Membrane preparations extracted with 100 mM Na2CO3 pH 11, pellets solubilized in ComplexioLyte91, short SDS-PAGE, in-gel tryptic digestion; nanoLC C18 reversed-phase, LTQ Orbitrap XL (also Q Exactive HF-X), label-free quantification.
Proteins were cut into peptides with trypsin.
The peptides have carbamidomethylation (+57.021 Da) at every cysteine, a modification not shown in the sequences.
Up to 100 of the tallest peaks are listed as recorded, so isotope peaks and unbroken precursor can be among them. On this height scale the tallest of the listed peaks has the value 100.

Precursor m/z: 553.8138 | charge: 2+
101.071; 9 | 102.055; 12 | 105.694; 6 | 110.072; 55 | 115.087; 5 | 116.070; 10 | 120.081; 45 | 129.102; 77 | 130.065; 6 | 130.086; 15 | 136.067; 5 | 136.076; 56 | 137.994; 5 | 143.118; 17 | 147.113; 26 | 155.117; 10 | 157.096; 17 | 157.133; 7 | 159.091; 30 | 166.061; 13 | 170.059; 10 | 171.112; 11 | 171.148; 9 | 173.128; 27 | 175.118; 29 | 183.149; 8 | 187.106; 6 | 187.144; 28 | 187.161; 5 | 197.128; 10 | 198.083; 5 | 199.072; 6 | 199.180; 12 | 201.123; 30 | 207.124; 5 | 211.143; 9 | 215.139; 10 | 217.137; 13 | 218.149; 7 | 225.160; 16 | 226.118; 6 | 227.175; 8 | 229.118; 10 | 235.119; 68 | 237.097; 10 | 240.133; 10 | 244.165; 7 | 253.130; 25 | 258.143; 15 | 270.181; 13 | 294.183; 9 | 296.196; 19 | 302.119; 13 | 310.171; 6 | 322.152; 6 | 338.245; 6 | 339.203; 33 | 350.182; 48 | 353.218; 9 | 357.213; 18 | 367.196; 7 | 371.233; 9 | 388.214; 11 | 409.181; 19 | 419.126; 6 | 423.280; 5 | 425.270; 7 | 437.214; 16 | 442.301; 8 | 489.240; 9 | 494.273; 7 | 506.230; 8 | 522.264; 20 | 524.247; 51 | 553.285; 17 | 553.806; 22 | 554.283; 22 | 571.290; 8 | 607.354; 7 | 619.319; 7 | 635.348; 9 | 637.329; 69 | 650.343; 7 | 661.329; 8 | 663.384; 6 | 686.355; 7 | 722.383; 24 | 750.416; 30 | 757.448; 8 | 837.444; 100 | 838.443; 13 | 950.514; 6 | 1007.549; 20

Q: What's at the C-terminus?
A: P (proline).

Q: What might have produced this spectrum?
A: VGISLLSSPHP
Posterior probability: 99%

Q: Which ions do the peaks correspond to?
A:
m/z 116.070: y1 +P
m/z 253.130: y2 +H
m/z 350.182: y3 +P
m/z 437.214: y4 +S
m/z 524.247: y5 +S
m/z 637.329: y6 +L
m/z 750.416: y7 +L
m/z 837.444: y8 +S
m/z 1007.549: y10 +GI
m/z 157.096: b2 +VG
m/z 270.181: b3 +I
m/z 357.213: b4 +S
m/z 757.448: b8
m/z 235.119: y2-H2O
m/z 506.230: y5-H2O
m/z 619.319: y6-H2O
m/z 339.203: b4-H2O
m/z 129.102: a2
m/z 143.118: internal GI-CO
m/z 171.112: internal GI
m/z 173.128: internal IS-CO
m/z 199.180: internal LL-CO
m/z 201.123: internal IS
m/z 227.175: internal LL
m/z 240.133: internal GIS-H2O
m/z 258.143: internal GIS
m/z 322.152: internal SPH
m/z 409.181: internal SSPH
m/z 110.072: imm H
m/z 838.443: y8 isotope

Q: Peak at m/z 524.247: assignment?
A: What appears at m/z 524.247 is y5, namely the last 5 residues (SSPHP), charge 1+.

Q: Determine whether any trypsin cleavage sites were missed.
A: The peptide contains none.